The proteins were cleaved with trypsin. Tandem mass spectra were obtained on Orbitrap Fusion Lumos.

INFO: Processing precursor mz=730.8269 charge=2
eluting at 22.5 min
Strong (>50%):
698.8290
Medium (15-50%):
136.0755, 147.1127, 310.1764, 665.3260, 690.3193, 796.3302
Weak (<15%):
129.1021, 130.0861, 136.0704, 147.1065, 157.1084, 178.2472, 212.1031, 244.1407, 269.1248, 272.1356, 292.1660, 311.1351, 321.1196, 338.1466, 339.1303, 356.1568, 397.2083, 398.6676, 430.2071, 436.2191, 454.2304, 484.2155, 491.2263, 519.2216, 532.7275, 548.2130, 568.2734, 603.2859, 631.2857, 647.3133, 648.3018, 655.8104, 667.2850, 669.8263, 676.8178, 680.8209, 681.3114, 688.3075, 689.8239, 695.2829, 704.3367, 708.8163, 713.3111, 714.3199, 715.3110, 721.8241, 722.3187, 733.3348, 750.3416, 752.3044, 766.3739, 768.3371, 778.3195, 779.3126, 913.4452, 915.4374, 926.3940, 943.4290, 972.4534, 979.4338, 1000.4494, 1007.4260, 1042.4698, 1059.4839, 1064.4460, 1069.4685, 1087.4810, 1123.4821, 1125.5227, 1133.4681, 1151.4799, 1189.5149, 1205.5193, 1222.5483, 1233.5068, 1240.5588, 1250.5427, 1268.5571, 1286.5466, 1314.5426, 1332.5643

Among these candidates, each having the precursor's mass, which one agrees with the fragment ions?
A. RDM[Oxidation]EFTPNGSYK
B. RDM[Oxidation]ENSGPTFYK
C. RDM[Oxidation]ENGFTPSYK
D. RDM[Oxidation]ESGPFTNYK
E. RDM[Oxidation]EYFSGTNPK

Answer: A, RDM[Oxidation]EFTPNGSYK.

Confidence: 0.99
Assigned peaks: y_1 147.1127, y_2 310.1764, y_3 397.2083, y_4 454.2304, y_5 568.2734, y_6 665.3260, y_7 766.3739, y_8 913.4452, y_10 1189.5149, b_2 272.1356, b_4 548.2130, b_5 695.2829, b_6 796.3302, b_6++ 398.6676, b_8 1007.4260, b_9 1064.4460, b_9++ 532.7275, b_10 1151.4799, b_11 1314.5426, y_1-H2O 129.1021, y_1-NH3 130.0861, y_2-H2O 292.1660, y_4-H2O 436.2191, y_6-H2O 647.3133, y_6-NH3 648.3018, y_10-CH4SO 1125.5227, y_11-H2O 1286.5466, b_4-CH4SO 484.2155, b_5-CH4SO 631.2857, b_6-H2O 778.3195, b_8-CH4SO 943.4290, b_9-CH4SO 1000.4494, b_10-CH4SO 1087.4810, b_10-H2O 1133.4681, b_11-CH4SO 1250.5427, a_2 244.1407, a_5 667.2850, a_6 768.3371, a_8 979.4338, a_10 1123.4821, precursor-CH4SO++ 698.8290, precursor-H2O++ 721.8241, precursor-NH3++ 722.3187, PN internal 212.1031, PNG internal 269.1248, PNGS internal 356.1568, PNGSY internal 519.2216, Imm-Y 136.0755